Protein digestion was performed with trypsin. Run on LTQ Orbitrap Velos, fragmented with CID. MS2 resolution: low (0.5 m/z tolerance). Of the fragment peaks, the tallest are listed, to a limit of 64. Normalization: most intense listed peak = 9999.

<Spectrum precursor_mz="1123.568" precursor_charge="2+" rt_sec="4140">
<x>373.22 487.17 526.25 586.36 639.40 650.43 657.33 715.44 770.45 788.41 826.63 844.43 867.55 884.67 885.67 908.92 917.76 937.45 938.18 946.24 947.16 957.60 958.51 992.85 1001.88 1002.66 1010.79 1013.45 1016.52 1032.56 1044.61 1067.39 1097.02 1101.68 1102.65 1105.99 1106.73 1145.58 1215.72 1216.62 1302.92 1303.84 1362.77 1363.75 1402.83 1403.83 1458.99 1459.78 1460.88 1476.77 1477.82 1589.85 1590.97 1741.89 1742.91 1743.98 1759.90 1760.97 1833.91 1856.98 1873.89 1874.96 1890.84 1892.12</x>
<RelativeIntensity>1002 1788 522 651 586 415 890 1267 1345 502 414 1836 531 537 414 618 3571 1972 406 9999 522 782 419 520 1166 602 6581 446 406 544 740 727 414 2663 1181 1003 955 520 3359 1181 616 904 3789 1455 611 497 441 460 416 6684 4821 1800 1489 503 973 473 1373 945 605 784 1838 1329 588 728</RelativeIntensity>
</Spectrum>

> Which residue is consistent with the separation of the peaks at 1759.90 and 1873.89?
A gap of 113.99 fits asparagine (N), residue mass 114.04.

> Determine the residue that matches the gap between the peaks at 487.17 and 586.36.
The separation is 99.19, consistent with valine (V) at residue mass 99.07.

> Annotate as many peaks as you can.
373.22 → y3
487.17 → y4
586.36 → y5
639.40 → b6-H2O
657.33 → b6
715.44 → y6
770.45 → b7
844.43 → y7
867.55 → b8-NH3
884.67 → b8
917.76 → y16++
946.24 → y17++
957.60 → y8
958.51 → y8 iso1
1010.79 → y18++
1013.45 → b9-H2O
1044.61 → y9
1101.68 → y10
1102.65 → y10 iso1
1145.58 → b10
1215.72 → y11
1216.62 → y11 iso1
1362.77 → y12
1363.75 → y12 iso1
1402.83 → b13
1403.83 → b13 iso1
1459.78 → y13-NH3
1460.88 → y13-NH3 iso1
1476.77 → y13
1477.82 → y13 iso1
1589.85 → y14
1590.97 → y14 iso1
1741.89 → b16-H2O
1742.91 → b16-NH3
1743.98 → b16-NH3 iso1
1759.90 → b16
1760.97 → b16 iso1
1833.91 → y16
1856.98 → b17-NH3
1873.89 → b17
1874.96 → b17 iso1
1890.84 → y17

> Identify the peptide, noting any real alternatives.
IIEGPFLNFNGSIEEVNPEK (0.99)

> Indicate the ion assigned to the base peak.
The peak at m/z 946.24 is y17++: the last 17 residues (GPFLNFNGSIEEVNPEK), charge 2+.

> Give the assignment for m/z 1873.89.
m/z 1873.89, ion b17, the first 17 residues (IIEGPFLNFNGSIEEVN), charge 1+.